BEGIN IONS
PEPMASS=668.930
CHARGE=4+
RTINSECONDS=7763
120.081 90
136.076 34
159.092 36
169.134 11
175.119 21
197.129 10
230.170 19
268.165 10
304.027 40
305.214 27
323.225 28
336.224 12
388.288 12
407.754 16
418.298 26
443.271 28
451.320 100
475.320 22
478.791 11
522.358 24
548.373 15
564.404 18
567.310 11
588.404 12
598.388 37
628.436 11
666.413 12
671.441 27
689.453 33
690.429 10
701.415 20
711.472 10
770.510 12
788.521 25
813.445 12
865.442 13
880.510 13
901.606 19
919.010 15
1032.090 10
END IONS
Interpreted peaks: y1 = 451.320, imm F = 120.081, y2 = 598.388, b4 = 689.453, tag ion = 305.214, b4-H2O = 671.441, b5 = 788.521, b2 = 475.320, b6 = 901.606, b3 = 588.404, b5-H2O = 770.510, int PV-CO = 169.134, y3 = 711.472, int PV = 197.129, int PLG = 268.165
Peptide matches: {"[TMTpro]-GILTVIIPVGSQLPLGVIFK[TMTpro]": 0.90}
PTMs: a TMTpro tag on the N-terminus and a TMTpro tag on K20; Monoisotopic mass: 2671.6901 Da; Backbone bonds with an ion: 8 of 19; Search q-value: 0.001; Taxon: Rattus norvegicus; Neutral mass: 2671.691 Da; Residues the ladder does not order: G1-I2, I7-V17

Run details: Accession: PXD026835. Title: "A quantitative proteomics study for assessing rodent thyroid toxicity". The biological material was derived from Rattus norvegicus. The sample: strain: Wistar (RjHan:WI), male; material: liver; fraction: 1. Proteins were digested with trypsin. MS/MS on Q Exactive HF, fragmentation by HCD.